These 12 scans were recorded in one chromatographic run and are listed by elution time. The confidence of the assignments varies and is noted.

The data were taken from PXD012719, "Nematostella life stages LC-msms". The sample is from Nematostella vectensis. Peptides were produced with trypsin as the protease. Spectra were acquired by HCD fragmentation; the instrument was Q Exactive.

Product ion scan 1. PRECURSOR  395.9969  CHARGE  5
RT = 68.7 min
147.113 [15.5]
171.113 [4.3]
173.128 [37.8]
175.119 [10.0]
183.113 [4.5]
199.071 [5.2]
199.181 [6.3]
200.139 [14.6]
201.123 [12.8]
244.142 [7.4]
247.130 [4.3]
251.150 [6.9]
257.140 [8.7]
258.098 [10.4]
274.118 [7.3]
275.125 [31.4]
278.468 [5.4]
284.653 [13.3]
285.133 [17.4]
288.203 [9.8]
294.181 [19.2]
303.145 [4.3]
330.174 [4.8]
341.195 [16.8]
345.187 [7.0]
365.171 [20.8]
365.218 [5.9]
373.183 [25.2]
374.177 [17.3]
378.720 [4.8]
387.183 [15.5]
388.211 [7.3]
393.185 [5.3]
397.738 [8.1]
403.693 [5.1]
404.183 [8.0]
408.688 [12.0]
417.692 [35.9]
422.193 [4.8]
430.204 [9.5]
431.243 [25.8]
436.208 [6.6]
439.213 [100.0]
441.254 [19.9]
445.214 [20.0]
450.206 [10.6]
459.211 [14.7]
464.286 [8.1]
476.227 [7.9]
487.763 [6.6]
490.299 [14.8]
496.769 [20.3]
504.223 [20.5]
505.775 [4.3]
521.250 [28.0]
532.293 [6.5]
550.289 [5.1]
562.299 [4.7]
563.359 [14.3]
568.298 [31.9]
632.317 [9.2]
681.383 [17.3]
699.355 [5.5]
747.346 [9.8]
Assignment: RSEMKDSMESLIHHFK isolated at M+1
Probability: 99%
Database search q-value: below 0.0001
Peak labels: 173.128 [int. SL-CO] | 417.692 [b7++] | 568.298 [y4] | 275.125 [int. HH] | 431.243 [y3] | 373.183 [b3] | 365.171 [b6-H2O++] | 504.223 [b4] | 496.769 [y8-H2O++] | 441.254 [y7++] | 294.181 [y2] | 285.133 [int. HF] | 374.177 [b6++] | 681.383 [y5] | 341.195 [y5++] | 147.113 [y1] | 284.653 [y4++] | 201.123 [int. SL] | 408.688 [b7-H2O++] | 747.346 [b6] | 632.317 [b5] | 257.140 [int. HF-CO] | 397.738 [y6++] | 476.227 [a4] | 244.142 [b2] | 388.211 [int. IHH] | 345.187 [a3] | 251.150 [int. IH] | 550.289 [y4-H2O] | 422.193 [int. HHF] | 183.113 [int. SL-H2O] | 247.130 [int. HH-CO] | 505.775 [y8++]

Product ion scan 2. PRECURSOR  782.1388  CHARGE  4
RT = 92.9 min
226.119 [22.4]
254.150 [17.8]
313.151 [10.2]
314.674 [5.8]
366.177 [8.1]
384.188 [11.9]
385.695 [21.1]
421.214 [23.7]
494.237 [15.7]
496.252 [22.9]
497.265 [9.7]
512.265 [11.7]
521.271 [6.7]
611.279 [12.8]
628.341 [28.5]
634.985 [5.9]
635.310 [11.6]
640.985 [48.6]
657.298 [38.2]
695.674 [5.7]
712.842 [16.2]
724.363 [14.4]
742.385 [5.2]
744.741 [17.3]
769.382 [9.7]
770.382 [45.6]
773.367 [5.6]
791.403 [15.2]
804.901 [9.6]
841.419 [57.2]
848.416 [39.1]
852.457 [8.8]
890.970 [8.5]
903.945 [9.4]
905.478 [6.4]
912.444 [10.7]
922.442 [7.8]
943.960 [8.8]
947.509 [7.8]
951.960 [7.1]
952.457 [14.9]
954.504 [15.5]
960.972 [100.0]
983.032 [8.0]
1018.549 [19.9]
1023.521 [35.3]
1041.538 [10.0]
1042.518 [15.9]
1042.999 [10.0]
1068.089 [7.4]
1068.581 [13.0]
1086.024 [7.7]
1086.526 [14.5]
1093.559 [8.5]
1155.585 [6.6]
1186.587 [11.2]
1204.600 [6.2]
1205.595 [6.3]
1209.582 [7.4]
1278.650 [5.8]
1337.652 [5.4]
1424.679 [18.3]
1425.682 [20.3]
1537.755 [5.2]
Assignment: HDLQYLAISYPQSAISQNNEKLDYTGR isolated at M+1
Probability: 99%
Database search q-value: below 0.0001
Peak labels: 960.972 [y17++] | 841.419 [b7] | 640.985 [y17+++] | 770.382 [b6] | 848.416 [y15++] | 657.298 [b5] | 1023.521 [b9-H2O] | 421.214 [b7++] | 496.252 [y4] | 226.119 [int. PQ] | 385.695 [b6++] | 1425.682 [y12 isotope] | 1424.679 [y12] | 712.842 [y12++] | 1042.518 [y18++] | 494.237 [b4] | 954.504 [b8] | 952.457 [y17-NH3++] | 1086.526 [y19++ isotope] | 724.363 [y6] | 611.279 [y5] | 384.188 [int. PQSA] | 512.265 [b9-H2O++] | 1186.587 [b10-H2O] | 912.444 [y16++] | 313.151 [int. PQS] | 1041.538 [b9] | 769.382 [y13++] | 804.901 [y14++] | 903.945 [y16-NH3++] | 852.457 [y7] | 366.177 [b3] | 1086.024 [y19++] | 1209.582 [y10] | 951.960 [y17-H2O++] | 521.271 [b9++] | 1205.595 [b10 isotope] | 1204.600 [b10] | 1337.652 [y11] | 742.385 [a6] | 1537.755 [y13]

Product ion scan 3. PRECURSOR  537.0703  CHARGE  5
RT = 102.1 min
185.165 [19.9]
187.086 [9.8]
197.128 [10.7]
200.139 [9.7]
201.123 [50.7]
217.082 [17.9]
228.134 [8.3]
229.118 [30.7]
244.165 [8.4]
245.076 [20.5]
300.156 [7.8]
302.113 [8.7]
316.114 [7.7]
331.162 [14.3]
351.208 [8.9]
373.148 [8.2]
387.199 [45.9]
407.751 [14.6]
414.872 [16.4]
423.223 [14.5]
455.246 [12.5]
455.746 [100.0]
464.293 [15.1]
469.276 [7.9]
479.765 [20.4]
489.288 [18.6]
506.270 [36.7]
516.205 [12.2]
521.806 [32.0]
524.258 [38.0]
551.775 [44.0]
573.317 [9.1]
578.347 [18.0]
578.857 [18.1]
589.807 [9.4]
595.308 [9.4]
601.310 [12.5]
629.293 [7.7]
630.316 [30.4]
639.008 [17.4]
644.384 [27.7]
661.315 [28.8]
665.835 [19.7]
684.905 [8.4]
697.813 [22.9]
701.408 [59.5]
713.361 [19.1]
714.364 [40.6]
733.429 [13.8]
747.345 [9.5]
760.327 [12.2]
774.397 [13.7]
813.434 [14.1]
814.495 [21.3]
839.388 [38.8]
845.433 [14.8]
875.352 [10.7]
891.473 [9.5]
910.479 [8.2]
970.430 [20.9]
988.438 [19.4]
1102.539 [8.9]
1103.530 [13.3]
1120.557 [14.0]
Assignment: QVAVIGHDWGGMVAWDLALHHPDR isolated at M+1
Probability: 90%
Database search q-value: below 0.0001
Peak labels: 387.199 [y3] | 551.775 [b11-H2O++] | 524.258 [y4] | 630.316 [y10++] | 661.315 [y5] | 479.765 [y8++] | 665.835 [y11++] | 845.433 [y7] | 423.223 [y7++] | 331.162 [y5++] | 1120.557 [b11] | 774.397 [y6] | 1103.530 [b11-NH3] | 200.139 [a2] | 1102.539 [b11-H2O] | 228.134 [b2] | 373.148 [int. AWD] | 300.156 [int. DLA]

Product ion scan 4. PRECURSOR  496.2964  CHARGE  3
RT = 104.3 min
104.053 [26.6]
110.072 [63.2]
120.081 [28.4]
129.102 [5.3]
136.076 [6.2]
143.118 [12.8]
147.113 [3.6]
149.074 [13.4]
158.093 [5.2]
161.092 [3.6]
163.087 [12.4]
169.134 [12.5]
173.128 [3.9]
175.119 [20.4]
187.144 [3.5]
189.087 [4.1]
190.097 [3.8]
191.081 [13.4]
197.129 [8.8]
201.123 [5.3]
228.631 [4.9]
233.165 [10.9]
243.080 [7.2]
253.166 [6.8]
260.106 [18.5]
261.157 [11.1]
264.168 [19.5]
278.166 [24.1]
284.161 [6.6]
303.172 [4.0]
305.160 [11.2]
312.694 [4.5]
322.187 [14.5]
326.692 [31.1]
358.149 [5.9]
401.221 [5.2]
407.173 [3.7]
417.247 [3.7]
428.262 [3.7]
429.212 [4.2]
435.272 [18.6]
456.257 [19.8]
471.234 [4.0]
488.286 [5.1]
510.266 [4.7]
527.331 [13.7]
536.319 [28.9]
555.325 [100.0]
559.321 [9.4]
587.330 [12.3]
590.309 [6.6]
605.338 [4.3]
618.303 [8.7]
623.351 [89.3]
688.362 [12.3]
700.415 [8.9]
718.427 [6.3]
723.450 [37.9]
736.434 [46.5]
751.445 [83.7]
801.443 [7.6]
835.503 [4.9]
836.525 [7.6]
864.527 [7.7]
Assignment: LRE(cam)VPVLSTLFR
Probability: 40%
Also possible: (cam)-LREVPVLSTLFR (30%)
Peak labels (top candidate): 555.325 [b4] | 623.351 [y5] | 751.445 [b6] | 736.434 [y6] | 723.450 [a6] | 326.692 [b5++] | 536.319 [y4] | 120.081 [imm F] | 278.166 [b4++] | 175.119 [y1] | 456.257 [b3] | 435.272 [y3] | 322.187 [y2] | 527.331 [a4] | 169.134 [int. VP-CO] | 305.160 [y2-NH3] | 261.157 [int. LF] | 233.165 [int. LF-CO] | 197.129 [int. VP] | 864.527 [b7] | 253.166 [b2-NH3] | 718.427 [y6-H2O] | 201.123 [int. LS] | 158.093 [y1-NH3] | 228.631 [b3++] | 835.503 [y7] | 605.338 [y5-H2O] | 189.087 [int. ST] | 303.172 [y5-H2O++] | 173.128 [int. LS-CO] | 428.262 [a3] | 161.092 [int. ST-CO]

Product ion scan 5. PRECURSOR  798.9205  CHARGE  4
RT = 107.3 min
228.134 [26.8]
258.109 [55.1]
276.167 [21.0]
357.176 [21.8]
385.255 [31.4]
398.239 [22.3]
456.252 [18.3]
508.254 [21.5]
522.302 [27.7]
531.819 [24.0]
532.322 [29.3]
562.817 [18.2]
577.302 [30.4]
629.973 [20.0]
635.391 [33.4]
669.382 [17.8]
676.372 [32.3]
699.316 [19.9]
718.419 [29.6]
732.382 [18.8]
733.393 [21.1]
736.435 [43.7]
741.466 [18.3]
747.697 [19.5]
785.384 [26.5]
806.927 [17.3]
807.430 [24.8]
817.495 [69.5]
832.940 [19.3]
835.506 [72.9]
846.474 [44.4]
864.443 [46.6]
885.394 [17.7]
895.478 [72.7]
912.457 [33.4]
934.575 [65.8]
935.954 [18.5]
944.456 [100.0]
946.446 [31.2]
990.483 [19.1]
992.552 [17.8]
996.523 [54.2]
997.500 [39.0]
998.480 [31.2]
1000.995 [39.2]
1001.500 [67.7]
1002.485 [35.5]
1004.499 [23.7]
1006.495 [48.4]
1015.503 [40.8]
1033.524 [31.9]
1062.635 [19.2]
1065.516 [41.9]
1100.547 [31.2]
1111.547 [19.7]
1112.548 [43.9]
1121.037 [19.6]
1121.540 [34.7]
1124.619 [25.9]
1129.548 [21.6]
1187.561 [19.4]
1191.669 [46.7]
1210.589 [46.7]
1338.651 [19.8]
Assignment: VTLAHLTVVQELC(cam)DM(ox)DLLKTPEHFPIR isolated at M+1
Probability: 99%
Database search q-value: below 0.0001
Peak labels: 944.456 [y15++] | 835.506 [b8] | 895.478 [y7] | 817.495 [b8-H2O] | 1001.500 [y16++ isotope] | 934.575 [b9] | 258.109 [int. QE] | 996.523 [y8] | 1191.669 [b11] | 864.443 [y14++] | 736.435 [b7] | 1065.516 [y17++] | 1000.995 [y16++] | 1121.540 [y18-NH3++ isotope] | 912.457 [y15-CH4SO++] | 635.391 [b6] | 1033.524 [y17-CH4SO++] | 385.255 [y3] | 718.419 [b7-H2O] | 532.322 [y4] | 522.302 [b5] | 228.134 [int. VQ] | 1124.619 [y9] | 807.430 [y13++ isotope] | 531.819 [b10++] | 357.176 [int. VQE] | 1129.548 [y18++] | 629.973 [y15+++] | 1121.037 [y18-NH3++] | 1062.635 [b10] | 562.817 [y9++] | 669.382 [y5] | 806.927 [y13++]

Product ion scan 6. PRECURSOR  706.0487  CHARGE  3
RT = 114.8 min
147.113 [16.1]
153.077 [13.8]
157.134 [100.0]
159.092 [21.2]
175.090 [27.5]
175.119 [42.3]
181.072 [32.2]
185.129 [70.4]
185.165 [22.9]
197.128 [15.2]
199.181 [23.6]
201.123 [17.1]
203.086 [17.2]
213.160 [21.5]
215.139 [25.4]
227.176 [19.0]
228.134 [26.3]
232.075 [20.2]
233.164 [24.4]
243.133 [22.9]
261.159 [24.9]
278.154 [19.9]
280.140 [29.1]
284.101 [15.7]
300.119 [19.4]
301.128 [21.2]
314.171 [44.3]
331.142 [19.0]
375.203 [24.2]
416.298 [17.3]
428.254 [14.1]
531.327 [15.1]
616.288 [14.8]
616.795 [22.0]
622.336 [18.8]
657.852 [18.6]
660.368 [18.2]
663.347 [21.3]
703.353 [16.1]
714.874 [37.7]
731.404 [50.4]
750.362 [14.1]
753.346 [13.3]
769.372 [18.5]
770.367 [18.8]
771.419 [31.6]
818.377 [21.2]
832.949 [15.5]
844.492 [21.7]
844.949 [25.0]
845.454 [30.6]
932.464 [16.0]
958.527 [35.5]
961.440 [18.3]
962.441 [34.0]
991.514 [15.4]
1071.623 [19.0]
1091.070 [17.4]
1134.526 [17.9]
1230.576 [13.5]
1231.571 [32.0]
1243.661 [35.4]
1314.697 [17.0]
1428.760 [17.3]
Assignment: AIELFLNAGDLNIAEDKIR isolated at M+1
Probability: 90%
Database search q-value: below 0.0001
Peak labels: 157.134 [a2] | 185.129 [b2] | 731.404 [y6] | 314.171 [b3] | 175.119 [y1] | 714.874 [y13++] | 958.527 [y8] | 1243.661 [y11] | 771.419 [y14++] | 845.454 [y15++ isotope] | 228.134 [int. LN] | 215.139 [int. IE-CO] | 844.949 [y15++] | 261.159 [int. LF] | 233.164 [int. LF-CO] | 375.203 [int. FLN] | 243.133 [int. IE] | 844.492 [y7] | 1071.623 [y9] | 622.336 [y11++] | 657.852 [y12++] | 660.368 [y5] | 416.298 [y3] | 1428.760 [y13] | 1314.697 [y12] | 531.327 [y4]

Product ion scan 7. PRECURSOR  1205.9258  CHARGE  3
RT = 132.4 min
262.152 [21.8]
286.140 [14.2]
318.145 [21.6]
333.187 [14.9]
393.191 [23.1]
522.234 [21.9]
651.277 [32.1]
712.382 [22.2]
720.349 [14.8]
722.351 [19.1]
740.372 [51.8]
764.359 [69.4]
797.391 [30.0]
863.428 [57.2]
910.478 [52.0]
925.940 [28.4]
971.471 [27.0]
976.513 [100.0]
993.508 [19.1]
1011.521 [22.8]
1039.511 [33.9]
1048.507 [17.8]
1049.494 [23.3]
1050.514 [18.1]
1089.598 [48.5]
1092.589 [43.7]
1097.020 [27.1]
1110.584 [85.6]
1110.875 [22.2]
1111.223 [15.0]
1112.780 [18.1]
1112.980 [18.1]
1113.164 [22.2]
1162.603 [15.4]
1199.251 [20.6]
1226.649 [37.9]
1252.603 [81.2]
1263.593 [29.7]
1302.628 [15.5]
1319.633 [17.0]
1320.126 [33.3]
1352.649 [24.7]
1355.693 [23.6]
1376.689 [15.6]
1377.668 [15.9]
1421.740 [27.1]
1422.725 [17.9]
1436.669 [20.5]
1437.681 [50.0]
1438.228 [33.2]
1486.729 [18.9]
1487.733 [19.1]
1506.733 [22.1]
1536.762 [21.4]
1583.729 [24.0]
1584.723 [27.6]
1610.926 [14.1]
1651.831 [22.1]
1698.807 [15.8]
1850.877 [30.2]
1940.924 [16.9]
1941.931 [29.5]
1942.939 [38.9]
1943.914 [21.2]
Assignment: LGDLGFHGITVPVDDGGIGSGYMEHIIVLEEMSR isolated at M+2
Probability: 99%
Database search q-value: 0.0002
Peak labels: 976.513 [y8] | 1110.584 [b11] | 1252.603 [y23++] | 764.359 [y6] | 863.428 [y7] | 910.478 [b9] | 740.372 [b7] | 1089.598 [y9] | 1092.589 [b11-H2O] | 1226.649 [y10] | 1039.511 [y19++] | 1320.126 [b26++ isotope] | 651.277 [y5] | 1850.877 [y16] | 797.391 [b8] | 925.940 [y16++] | 1097.020 [y20++] | 1421.740 [b14] | 1352.649 [y25++] | 1355.693 [y11] | 393.191 [y3] | 1011.521 [b10] | 522.234 [y4] | 262.152 [y2] | 1536.762 [b15] | 1199.251 [precursor-H2O+++] | 1487.733 [y12 isotope] | 993.508 [b10-H2O] | 1486.729 [y12] | 1319.633 [b26++] | 286.140 [b3]

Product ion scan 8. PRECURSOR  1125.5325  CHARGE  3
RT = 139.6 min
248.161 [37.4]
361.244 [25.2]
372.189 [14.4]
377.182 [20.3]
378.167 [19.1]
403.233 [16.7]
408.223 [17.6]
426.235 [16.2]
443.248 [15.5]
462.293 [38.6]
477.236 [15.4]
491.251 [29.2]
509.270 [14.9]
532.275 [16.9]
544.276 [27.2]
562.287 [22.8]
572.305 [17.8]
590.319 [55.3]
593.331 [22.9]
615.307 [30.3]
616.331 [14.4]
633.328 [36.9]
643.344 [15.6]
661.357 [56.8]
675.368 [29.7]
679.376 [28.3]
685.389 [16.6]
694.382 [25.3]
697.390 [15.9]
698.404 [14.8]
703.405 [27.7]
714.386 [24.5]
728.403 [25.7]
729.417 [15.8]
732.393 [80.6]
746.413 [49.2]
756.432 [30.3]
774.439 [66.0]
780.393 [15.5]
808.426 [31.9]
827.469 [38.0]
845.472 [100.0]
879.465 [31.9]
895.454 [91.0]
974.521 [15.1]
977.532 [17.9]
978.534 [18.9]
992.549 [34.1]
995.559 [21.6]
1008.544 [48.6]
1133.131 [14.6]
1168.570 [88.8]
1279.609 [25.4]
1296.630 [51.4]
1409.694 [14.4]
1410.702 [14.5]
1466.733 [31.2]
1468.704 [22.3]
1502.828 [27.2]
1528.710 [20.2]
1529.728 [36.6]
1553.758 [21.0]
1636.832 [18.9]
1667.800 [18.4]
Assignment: GTPGLTGLANLGN(deam)TC(cam)FMNSGLQC(cam)LSNTMTLTK isolated at M+1
Probability: 65%
Also possible: GTPGLTGLANLGNTC(cam)FMNSGLQC(cam)LSNTMTLTK isolated at M+2 (10%); GTPGLTGLAN(deam)LGNTC(cam)FMNSGLQC(cam)LSNTMTLTK isolated at M+1 (10%); GTPGLTGLANLGNTC(cam)FMN(deam)SGLQC(cam)LSNTMTLTK isolated at M+1 (5%)
Peak labels (top candidate): 895.454 [y8] | 1168.570 [y10] | 1296.630 [y11] | 1008.544 [y9] | 462.293 [y4] | 248.161 [y2] | 808.426 [y7] | 1466.733 [y13] | 679.376 [b8-H2O] | 1279.609 [y11-NH3] | 694.382 [y6] | 361.244 [y3] | 593.331 [y5] | 995.559 [b11] | 1553.758 [y14] | 978.534 [b11-NH3] | 1667.800 [y15] | 977.532 [b11-H2O] | 408.223 [b5-H2O] | 426.235 [b5] | 697.390 [b8] | 509.270 [b6-H2O] | 1410.702 [y12 isotope] | 372.189 [int. NSGL] | 1409.694 [y12]

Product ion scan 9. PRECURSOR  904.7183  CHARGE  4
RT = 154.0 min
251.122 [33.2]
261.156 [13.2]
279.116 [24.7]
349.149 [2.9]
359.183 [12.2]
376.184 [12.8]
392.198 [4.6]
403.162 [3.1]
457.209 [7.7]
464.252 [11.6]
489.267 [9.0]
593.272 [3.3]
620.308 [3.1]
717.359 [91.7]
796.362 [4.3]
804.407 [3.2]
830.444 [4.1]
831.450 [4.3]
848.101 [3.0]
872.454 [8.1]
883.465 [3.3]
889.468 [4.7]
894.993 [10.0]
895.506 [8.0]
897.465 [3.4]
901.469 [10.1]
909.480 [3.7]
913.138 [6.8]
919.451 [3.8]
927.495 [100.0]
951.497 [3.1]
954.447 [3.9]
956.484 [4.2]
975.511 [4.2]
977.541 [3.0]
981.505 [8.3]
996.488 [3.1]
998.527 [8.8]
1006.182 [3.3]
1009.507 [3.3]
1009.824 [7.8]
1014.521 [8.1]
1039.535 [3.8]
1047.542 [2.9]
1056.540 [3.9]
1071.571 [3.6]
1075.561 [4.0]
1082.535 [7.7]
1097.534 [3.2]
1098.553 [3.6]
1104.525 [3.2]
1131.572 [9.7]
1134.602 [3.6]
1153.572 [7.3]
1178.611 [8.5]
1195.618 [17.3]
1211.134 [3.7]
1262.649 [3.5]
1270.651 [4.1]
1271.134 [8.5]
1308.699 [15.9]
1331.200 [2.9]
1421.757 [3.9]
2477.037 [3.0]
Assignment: MFLNSFVDKLIINELNKYGDQGFPLPMIDGGK isolated at M+2
Probability: 45%
Also possible: MFLNSFVDKLIINELN(deam)KYGDQGFPLPMIDGGK isolated at M+1 (40%); MFLNSFVDKLIIN(deam)ELNKYGDQGFPLPMIDGGK isolated at M+1 (10%)
Peak labels (top candidate): 927.495 [y9] | 717.359 [y7] | 251.122 [a2] | 279.116 [b2] | 1195.618 [b10] | 1308.699 [b11] | 261.156 [y3] | 376.184 [y4] | 359.183 [y7++] | 464.252 [y9++] | 489.267 [y5] | 1082.535 [b9] | 457.209 [int. PMID] | 1153.572 [y21++] | 392.198 [b3] | 831.450 [y8 isotope] | 1270.651 [b22++] | 830.444 [y8] | 954.447 [b8] | 909.480 [y9-H2O] | 593.272 [b5] | 620.308 [y6] | 349.149 [int. NSF]

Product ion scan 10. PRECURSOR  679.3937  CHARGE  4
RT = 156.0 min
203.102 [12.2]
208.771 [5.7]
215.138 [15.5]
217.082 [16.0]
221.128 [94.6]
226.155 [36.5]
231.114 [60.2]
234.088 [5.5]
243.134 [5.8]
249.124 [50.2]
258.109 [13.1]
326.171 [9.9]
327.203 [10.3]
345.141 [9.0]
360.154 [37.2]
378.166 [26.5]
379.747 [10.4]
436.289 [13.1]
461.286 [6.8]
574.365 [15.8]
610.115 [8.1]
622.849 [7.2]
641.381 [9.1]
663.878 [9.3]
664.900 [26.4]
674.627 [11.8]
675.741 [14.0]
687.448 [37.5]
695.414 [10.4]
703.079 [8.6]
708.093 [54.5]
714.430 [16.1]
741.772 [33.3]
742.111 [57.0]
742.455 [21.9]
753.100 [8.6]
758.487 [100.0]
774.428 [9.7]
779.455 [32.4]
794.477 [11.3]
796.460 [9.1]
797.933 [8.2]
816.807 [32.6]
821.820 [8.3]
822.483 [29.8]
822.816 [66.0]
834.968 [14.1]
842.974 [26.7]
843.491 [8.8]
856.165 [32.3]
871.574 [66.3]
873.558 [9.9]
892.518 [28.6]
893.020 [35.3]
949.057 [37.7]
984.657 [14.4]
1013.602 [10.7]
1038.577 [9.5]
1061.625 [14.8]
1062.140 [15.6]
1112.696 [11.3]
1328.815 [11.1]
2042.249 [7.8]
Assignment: FTEITPKIVQEVSEQLIALLRGTK isolated at M+1
Probability: 99%
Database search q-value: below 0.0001
Peak labels: 758.487 [y7] | 221.128 [a2] | 871.574 [y8] | 822.816 [y22+++ isotope] | 231.114 [b2-H2O] | 742.111 [y20+++ isotope] | 708.093 [y19+++] | 249.124 [b2] | 949.057 [y17++] | 687.448 [y6] | 360.154 [b3-H2O] | 226.155 [int. PK] | 893.020 [y16++ isotope] | 741.772 [y20+++] | 856.165 [y23+++] | 822.483 [y22+++] | 892.518 [y16++] | 842.974 [y15++] | 378.166 [b3] | 664.900 [y12++] | 714.430 [y13++] | 217.082 [int. SE] | 574.365 [y5] | 215.138 [int. IT] | 1061.625 [y19++] | 984.657 [y9] | 675.741 [y18+++] | 436.289 [y8++] | 258.109 [int. QE] | 379.747 [y7++] | 327.203 [int. TPK] | 345.141 [int. SEQ] | 461.286 [y4] | 243.134 [int. EI]

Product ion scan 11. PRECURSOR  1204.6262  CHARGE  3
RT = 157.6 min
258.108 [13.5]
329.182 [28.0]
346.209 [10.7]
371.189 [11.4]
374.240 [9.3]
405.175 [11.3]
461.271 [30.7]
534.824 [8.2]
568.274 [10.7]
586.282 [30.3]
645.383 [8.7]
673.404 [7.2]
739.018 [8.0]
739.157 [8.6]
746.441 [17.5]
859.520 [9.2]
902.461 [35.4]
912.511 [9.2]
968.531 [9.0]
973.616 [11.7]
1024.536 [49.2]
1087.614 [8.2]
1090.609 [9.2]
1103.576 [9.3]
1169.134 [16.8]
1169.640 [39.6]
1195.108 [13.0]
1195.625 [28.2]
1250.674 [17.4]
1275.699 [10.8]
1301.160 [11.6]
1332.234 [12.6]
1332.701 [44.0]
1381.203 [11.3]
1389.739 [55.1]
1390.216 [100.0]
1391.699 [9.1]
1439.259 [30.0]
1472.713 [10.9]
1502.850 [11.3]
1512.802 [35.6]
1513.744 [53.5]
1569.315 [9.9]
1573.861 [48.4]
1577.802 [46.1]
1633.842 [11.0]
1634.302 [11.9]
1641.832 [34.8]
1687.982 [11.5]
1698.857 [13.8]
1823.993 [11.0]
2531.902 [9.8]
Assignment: SQIQEFVDYYGTAGVQHIALNTSDIITAISNLK isolated at M+2
Probability: 75%
Also possible: SQIQEFVDYYGTAGVQ(deam)HIALNTSDIITAISNLK isolated at M+1 (15%)
Peak labels (top candidate): 1389.739 [y13] | 1573.861 [y15] | 1169.640 [y23++ isotope] | 1512.802 [y28++] | 461.271 [y4] | 586.282 [b5] | 1439.259 [y27++] | 329.182 [b3] | 746.441 [y7] | 1250.674 [y24++] | 1169.134 [y23++] | 371.189 [int. IQE] | 1381.203 [y26-NH3++] | 1502.850 [y14] | 405.175 [int. QEF] | 1823.993 [y17] | 1275.699 [y12] | 568.274 [b5-H2O] | 374.240 [y3] | 859.520 [y8] | 912.511 [y17++] | 645.383 [y6]

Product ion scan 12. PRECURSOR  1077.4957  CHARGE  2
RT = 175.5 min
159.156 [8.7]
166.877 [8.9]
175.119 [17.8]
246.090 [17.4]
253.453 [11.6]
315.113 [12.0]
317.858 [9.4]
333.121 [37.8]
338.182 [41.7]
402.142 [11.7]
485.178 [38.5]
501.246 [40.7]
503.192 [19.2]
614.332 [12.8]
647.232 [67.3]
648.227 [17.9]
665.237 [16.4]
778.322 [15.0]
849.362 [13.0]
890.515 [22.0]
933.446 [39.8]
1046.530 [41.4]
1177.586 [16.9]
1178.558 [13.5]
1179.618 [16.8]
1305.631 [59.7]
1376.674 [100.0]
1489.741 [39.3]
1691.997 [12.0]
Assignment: (carb)-AMSC(cam)TAIAQMLSTMLYYR
Probability: 90%
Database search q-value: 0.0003
Peak labels: 1376.674 [y11] | 647.232 [b6-H2O] | 1305.631 [y10] | 338.182 [y2] | 1046.530 [y8] | 501.246 [y3] | 933.446 [y7] | 1489.741 [y12] | 333.121 [b3] | 175.119 [y1] | 246.090 [b2] | 1177.586 [y9] | 665.237 [b6] | 778.322 [b7] | 849.362 [b8] | 614.332 [y4] | 315.113 [b3-H2O]